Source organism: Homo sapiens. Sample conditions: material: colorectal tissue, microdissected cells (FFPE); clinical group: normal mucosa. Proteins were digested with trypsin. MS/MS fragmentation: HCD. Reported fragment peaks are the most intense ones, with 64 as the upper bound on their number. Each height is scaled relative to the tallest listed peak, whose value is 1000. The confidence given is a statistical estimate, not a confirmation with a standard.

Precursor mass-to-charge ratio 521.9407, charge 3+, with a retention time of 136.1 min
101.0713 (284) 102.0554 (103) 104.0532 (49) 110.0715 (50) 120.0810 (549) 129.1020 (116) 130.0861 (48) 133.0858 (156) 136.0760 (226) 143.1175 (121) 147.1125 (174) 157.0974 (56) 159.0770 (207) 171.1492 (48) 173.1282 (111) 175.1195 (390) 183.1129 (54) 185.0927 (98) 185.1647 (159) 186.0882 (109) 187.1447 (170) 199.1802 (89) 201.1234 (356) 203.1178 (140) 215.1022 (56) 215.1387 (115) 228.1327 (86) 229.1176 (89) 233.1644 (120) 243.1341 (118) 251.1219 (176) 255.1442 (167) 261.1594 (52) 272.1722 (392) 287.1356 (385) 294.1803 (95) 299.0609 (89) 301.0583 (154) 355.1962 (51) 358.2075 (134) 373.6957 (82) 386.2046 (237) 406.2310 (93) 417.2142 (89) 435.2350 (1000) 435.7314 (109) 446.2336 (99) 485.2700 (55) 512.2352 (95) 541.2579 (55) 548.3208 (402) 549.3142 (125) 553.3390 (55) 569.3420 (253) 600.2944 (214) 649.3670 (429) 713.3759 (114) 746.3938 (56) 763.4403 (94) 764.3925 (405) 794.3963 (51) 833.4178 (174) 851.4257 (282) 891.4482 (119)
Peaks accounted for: 101.0713 = Q immonium | 136.0760 = Y immonium | 159.0770 = b2 | 173.1282 = internal IS-CO | 175.1195 = y1 | 183.1129 = internal IS-H2O | 186.0882 = internal GQ | 187.1447 = internal TI-CO | 201.1234 = internal IS | 215.1022 = internal VD | 215.1387 = internal TI | 228.1327 = internal QV | 229.1176 = internal DI | 255.1442 = y2-NH3 | 272.1722 = y2 | 287.1356 = b3 | 358.2075 = a4 | 373.6957 = y6-H2O 2+ | 386.2046 = b4 | 417.2142 = y7-H2O 2+ | 435.2350 = y3 | 485.2700 = b5 | 548.3208 = y4 | 600.2944 = b6 | 649.3670 = y5 | 713.3759 = b7 | 746.3938 = y6-H2O | 764.3925 = y6 | 833.4178 = y7-H2O | 851.4257 = y7
Top candidate: TGQVVDISDTIYPR
Estimated probability: 0.99
Other contenders: none in contention
Mods: none | Elemental formula: C68H110N18O24 | Mass error: +4.0 ppm | Backbone bonds with an ion: 12 of 13 | Protein: E3 ubiquitin-protein ligase XIAP (XIAP, P98170) | Measured neutral mass: 1562.800 Da | Residues the ladder does not order: T1-G2